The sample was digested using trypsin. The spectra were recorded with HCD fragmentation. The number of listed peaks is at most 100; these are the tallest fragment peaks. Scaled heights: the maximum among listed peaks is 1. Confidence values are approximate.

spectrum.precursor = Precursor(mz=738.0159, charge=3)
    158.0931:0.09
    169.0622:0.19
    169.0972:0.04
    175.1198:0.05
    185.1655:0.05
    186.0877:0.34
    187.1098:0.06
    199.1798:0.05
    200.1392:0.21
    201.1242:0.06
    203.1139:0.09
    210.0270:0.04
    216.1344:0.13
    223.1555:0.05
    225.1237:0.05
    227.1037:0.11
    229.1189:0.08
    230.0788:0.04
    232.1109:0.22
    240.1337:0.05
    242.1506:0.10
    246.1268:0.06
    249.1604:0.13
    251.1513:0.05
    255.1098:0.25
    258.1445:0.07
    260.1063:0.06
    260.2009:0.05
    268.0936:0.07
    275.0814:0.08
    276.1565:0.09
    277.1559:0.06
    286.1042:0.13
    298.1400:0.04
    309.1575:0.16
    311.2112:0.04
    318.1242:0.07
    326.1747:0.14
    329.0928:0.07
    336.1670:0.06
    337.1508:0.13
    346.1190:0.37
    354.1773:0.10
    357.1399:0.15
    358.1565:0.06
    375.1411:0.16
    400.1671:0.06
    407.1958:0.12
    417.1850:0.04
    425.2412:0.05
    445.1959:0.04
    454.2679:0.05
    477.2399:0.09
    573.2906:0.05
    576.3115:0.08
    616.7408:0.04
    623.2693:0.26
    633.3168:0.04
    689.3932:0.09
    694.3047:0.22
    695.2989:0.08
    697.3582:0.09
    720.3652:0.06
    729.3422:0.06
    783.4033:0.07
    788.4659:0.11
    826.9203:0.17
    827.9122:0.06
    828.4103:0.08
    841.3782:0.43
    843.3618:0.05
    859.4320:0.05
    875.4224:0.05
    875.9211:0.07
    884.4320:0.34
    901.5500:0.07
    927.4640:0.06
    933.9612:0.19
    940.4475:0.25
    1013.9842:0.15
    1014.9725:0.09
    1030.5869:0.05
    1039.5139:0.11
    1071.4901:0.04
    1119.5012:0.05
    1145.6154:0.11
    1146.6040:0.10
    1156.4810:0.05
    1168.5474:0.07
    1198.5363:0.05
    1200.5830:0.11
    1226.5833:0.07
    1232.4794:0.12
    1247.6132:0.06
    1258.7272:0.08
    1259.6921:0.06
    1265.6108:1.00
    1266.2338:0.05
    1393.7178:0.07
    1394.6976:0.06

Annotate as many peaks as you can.
y2 +EK at 276.1565; y3 +M at 407.1958; y5 +SE at 623.2693; y6 +A at 694.3047; y7 +F at 841.3782; y8 +V at 940.4475; y9 +V at 1039.5139; y10 +E at 1168.5474; y11 +P at 1265.6108; y11++ at 633.3168; y12 +K at 1393.7178; y12++ at 697.3582; y14++ +TA at 783.4033; y15++ +S at 826.9203; y16++ +D at 884.4320; y17++ +V at 933.9612; y18++ +C[Carbamidomethyl] at 1013.9842; b2 +AN at 186.0877; b3 +C[Carbamidomethyl] at 346.1190; y2-H2O at 258.1445; y4-NH3++ at 260.1063; y11-H2O at 1247.6132; y16-H2O++ at 875.4224; y16-NH3++ at 875.9211; b2-NH3 at 169.0622; b3-NH3 at 329.0928; b11-NH3 at 1156.4810; a2 at 158.0931; a3 at 318.1242; int AK at 200.1392; int EV-CO at 201.1242; int PE at 227.1037; int EV at 229.1189; int NC[Carbamidomethyl] at 275.0814; int PEV at 326.1747; int PEVV at 425.2412; int KPEV at 454.2679

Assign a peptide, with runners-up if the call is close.
ANC[Carbamidomethyl]VDSTAKPEVVFASEMEK
Assignment confidence: 99%
Looks chimeric with: SKIDEIVLVGGSTR (2+, m/z 737.42): y1 at 175.1198; b2 at 216.1344; y5 at 477.2399; b5 at 573.2906; y6 at 576.3115; y7 at 689.3932; y8 at 788.4659; y9 at 901.5500; y10 at 1030.5869; y11 at 1145.6154